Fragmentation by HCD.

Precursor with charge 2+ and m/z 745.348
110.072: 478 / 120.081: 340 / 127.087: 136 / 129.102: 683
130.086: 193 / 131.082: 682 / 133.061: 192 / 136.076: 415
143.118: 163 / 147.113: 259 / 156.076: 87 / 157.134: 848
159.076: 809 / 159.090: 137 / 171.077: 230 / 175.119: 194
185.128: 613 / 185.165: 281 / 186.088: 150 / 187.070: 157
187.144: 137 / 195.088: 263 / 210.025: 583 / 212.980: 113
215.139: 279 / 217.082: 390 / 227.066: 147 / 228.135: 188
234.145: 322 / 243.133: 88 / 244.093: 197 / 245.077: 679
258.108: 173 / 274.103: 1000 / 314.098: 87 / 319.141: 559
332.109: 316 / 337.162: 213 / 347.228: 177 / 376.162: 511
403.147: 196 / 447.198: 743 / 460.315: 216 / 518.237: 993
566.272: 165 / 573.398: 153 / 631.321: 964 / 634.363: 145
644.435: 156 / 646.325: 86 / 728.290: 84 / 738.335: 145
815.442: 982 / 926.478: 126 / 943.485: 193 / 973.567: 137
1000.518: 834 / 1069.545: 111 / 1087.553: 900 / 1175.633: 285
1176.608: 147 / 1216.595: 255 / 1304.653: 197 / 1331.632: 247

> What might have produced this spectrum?
SADESGQALLAAGHY (0.99)

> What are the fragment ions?
| m/z | ion |
|---|---|
| 110.072 | immonium H |
| 131.082 | a2 |
| 136.076 | immonium Y |
| 157.134 | internal AL-28 |
| 159.076 | b2 |
| 185.128 | internal AL |
| 186.088 | internal GQ |
| 187.070 | internal AD |
| 195.088 | internal GH |
| 217.082 | internal ES |
| 227.066 | internal DE-18 |
| 245.077 | internal DE |
| 274.103 | b3 |
| 314.098 | internal DES-18 |
| 319.141 | y2 |
| 332.109 | internal DES |
| 337.162 | internal AAGH |
| 376.162 | y3 |
| 403.147 | b4 |
| 447.198 | y4 |
| 518.237 | y5 |
| 631.321 | y6 |
| 728.290 | b8-18 |
| 815.442 | y8 |
| 926.478 | y9-17 |
| 1000.518 | y10 |
| 1069.545 | y11-18 |
| 1087.553 | y11 |
| 1216.595 | y12 |
| 1331.632 | y13 |